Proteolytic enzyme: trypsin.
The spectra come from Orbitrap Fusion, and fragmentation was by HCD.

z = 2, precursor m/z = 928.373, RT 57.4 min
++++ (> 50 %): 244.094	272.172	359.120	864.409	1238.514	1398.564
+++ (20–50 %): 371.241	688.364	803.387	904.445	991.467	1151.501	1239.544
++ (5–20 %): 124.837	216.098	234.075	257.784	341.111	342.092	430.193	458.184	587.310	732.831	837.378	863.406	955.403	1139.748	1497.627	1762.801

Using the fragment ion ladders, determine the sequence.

A neutral mass of 1854.731 Da follows from the precursor at m/z 928.373 with charge 2+.

y-ion series, C-terminus onward, starting at 19.018 (water plus a proton):
y2 272.172: +253.154 = a gap that fits P + R (order open)
y3 371.241: +99.069 = V
y5 587.310: +216.069 = a gap that fits D + T, or E + S (order open)
y6 688.364: +101.054 = T
y7 803.387: +115.023 = D
y8 904.445: +101.058 = T
y9 991.467: +87.022 = S
y10 1151.501: +160.034 = C(+57.02)
y11 1238.514: +87.013 = S
y12 1398.564: +160.050 = C(+57.02)
y13 1497.627: +99.063 = V
Remainder from the last y ion to MH+: 358.11 = an unassigned stretch

The b series goes from the N-terminus, and its starting value is a proton (1.007):
b2 244.094: +243.087 = a gap that fits D + Q, or E + N, or G + W (order open)
b3 359.120: +115.026 = D
b4 458.184: +99.064 = V

These singly charged ions give only part of the sequence: <243.087>DVC(cam)SC(cam)STDT<216.069>V<253.154>.

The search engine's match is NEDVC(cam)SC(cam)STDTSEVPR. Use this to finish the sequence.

NE weighs 243.086, for the gap of 243.087.
SE weighs 216.075, for the gap of 216.069.
PR weighs 253.154, for the gap of 253.154.
The peptide's calculated mass is 1854.736 Da.

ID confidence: secure, 99%
Interpreted peaks: 216.098 = a2, 244.094 = b2, 272.172 = y2, 341.111 = b3-H2O, 342.092 = b3-NH3, 359.120 = b3, 371.241 = y3, 430.193 = a4, 458.184 = b4, 587.310 = y5, 688.364 = y6, 803.387 = y7, 904.445 = y8, 991.467 = y9, 1151.501 = y10, 1238.514 = y11, 1398.564 = y12, 1497.627 = y13